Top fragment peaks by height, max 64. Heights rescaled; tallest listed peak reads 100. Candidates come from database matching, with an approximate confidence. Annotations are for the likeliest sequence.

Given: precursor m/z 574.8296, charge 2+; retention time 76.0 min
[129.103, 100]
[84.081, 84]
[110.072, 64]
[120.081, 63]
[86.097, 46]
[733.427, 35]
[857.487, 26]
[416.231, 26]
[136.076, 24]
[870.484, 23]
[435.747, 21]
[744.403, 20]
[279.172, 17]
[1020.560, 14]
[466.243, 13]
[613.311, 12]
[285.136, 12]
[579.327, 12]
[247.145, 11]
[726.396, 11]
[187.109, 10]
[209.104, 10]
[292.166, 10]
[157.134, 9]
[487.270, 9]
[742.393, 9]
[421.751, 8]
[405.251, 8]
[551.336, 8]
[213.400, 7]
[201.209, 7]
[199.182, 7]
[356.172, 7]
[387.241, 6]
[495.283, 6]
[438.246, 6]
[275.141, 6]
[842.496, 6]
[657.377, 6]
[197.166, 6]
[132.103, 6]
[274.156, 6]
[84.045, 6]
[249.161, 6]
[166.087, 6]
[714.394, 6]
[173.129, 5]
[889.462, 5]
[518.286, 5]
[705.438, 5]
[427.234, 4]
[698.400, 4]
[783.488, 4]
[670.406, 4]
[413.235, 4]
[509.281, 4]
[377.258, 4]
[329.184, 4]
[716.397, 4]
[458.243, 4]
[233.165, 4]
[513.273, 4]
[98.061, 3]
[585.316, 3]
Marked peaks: y1 +L = 132.103, y2 +F = 279.172, y3 +H = 416.231, y4 +A = 487.270, y6 +GI = 657.377, y7 +S = 744.403, y8 +L = 857.487, y9 +Y = 1020.560, b2 +KY = 292.166, b3 +L = 405.251, b7 = 733.427, b8 +H = 870.484, b8 2+ = 435.747, b9 2+ +F = 509.281, y7-H2O = 726.396, b2-H2O = 274.156, b2-NH3 = 275.141, b3-H2O = 387.241, b7-NH3 = 716.397, b8-NH3 2+ = 427.234, a3 = 377.258, a8 = 842.496, internal-AH = 209.104, internal-HF = 285.136, internal-SGIA = 329.184, internal-AHF = 356.172, imm(K-NH3) = 84.081, imm(L/I) = 86.097, imm(H) = 110.072, imm(F) = 120.081, imm(Y) = 136.076
Interpretation: KYLSGIAHFL (99%)
Modified residues: none; Molecular formula: C56H85N13O13; Error: +4.9 ppm; Share of listed intensity explained: 65%; Bonds covered: 8 of 9; Neutral mass: 1147.645 Da; Residues the ladder does not order: G5-I6

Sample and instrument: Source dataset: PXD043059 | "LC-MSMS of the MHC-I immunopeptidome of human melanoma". Species: Homo sapiens. Sample conditions: extract: MHC class I immunoprecipitated peptides. Peptides analyzed as is, no protease digest. Spectrometer: orbitrap.